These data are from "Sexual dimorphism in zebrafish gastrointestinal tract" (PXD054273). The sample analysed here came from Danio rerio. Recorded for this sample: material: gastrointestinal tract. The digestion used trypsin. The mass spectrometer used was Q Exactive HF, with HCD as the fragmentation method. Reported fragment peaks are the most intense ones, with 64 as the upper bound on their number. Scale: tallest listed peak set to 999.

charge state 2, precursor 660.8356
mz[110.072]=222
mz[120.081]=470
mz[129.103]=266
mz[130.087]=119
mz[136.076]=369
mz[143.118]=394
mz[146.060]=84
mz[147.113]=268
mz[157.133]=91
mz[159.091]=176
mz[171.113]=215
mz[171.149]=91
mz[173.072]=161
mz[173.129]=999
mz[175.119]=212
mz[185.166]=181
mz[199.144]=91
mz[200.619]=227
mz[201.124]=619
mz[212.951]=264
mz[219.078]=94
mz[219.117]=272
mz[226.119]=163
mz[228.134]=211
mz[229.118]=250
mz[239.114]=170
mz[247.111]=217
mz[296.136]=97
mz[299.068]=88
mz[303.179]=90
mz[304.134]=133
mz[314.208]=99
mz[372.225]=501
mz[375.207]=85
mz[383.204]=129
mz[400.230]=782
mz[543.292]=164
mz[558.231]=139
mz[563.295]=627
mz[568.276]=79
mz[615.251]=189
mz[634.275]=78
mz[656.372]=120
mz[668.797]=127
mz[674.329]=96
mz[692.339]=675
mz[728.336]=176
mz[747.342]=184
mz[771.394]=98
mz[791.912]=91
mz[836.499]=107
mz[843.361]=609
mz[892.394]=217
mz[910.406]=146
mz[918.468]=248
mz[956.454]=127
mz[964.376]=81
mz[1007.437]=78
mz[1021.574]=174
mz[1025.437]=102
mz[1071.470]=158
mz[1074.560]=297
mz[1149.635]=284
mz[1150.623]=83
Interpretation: M(ox)VGVFDIGPDRV
Probability: 80%
Next best: none of these (prob. 20%)
Measured neutral mass: 1319.657 Da
Annotated peaks:
mz[110.072]=222 (unknown)
mz[120.081]=470 (imm. F)
mz[129.103]=266 (unknown)
mz[130.087]=119 (unknown)
mz[136.076]=369 (unknown)
mz[143.118]=394 (unknown)
mz[146.060]=84 (unknown)
mz[147.113]=268 (unknown)
mz[157.133]=91 (unknown)
mz[159.091]=176 (unknown)
mz[171.113]=215 (unknown)
mz[171.149]=91 (unknown)
mz[173.072]=161 (unknown)
mz[173.129]=999 (unknown)
mz[175.119]=212 (unknown)
mz[185.166]=181 (unknown)
mz[199.144]=91 (unknown)
mz[200.619]=227 (unknown)
mz[201.124]=619 (unknown)
mz[212.951]=264 (unknown)
mz[219.078]=94 (unknown)
mz[219.117]=272 (a2)
mz[226.119]=163 (unknown)
mz[228.134]=211 (unknown)
mz[229.118]=250 (unknown)
mz[239.114]=170 (unknown)
mz[247.111]=217 (b2)
mz[296.136]=97 (unknown)
mz[299.068]=88 (unknown)
mz[303.179]=90 (unknown)
mz[304.134]=133 (b3)
mz[314.208]=99 (unknown)
mz[372.225]=501 (unknown)
mz[375.207]=85 (unknown)
mz[383.204]=129 (unknown)
mz[400.230]=782 (unknown)
mz[543.292]=164 (y5)
mz[558.231]=139 (unknown)
mz[563.295]=627 (unknown)
mz[568.276]=79 (unknown)
mz[615.251]=189 (unknown)
mz[634.275]=78 (unknown)
mz[656.372]=120 (y6)
mz[668.797]=127 (unknown)
mz[674.329]=96 (unknown)
mz[692.339]=675 (unknown)
mz[728.336]=176 (unknown)
mz[747.342]=184 (unknown)
mz[771.394]=98 (y7)
mz[791.912]=91 (unknown)
mz[836.499]=107 (unknown)
mz[843.361]=609 (unknown)
mz[892.394]=217 (unknown)
mz[910.406]=146 (unknown)
mz[918.468]=248 (y8)
mz[956.454]=127 (unknown)
mz[964.376]=81 (unknown)
mz[1007.437]=78 (unknown)
mz[1021.574]=174 (unknown)
mz[1025.437]=102 (unknown)
mz[1071.470]=158 (unknown)
mz[1074.560]=297 (y10)
mz[1149.635]=284 (unknown)
mz[1150.623]=83 (unknown)